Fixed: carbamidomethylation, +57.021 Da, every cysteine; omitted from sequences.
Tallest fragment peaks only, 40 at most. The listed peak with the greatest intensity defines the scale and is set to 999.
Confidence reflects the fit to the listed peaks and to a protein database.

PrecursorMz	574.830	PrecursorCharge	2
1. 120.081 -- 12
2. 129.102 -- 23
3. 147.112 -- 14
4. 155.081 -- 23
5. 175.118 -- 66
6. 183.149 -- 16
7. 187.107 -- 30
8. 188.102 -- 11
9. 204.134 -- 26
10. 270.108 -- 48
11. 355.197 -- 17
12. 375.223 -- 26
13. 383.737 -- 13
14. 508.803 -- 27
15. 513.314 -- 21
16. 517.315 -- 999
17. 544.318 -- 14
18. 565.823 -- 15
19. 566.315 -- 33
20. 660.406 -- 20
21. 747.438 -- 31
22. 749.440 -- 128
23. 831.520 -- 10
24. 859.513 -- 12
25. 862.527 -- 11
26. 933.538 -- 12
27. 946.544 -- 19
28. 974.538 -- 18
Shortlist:
#1 DGPLPRPQLR (99%)
Modified residues: none; Calculated mass: 1147.6462 Da; Intensity explained: 85%; Bonds covered: 5 of 9; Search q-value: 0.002; Observed mass: 1147.645 Da; Specificity: one end was not made by the enzyme; Stretches of unproven order: G2-P3, P5-R6, P7-L9
Matched peaks: internal GP (155.081), y1 (175.118), b3 (270.108), y6-17^2+ (375.223), y6^2+ (383.737), y9-17^2+ (508.803), y4 (513.314), y9^2+ (517.315), precursor-18^2+ (565.823), precursor-17^2+ (566.315), y6-17 (749.440), y7-17 (862.527), a9 (946.544), b9 (974.538)

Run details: enzyme=trypsin. Instrument | Q Exactive HF-X.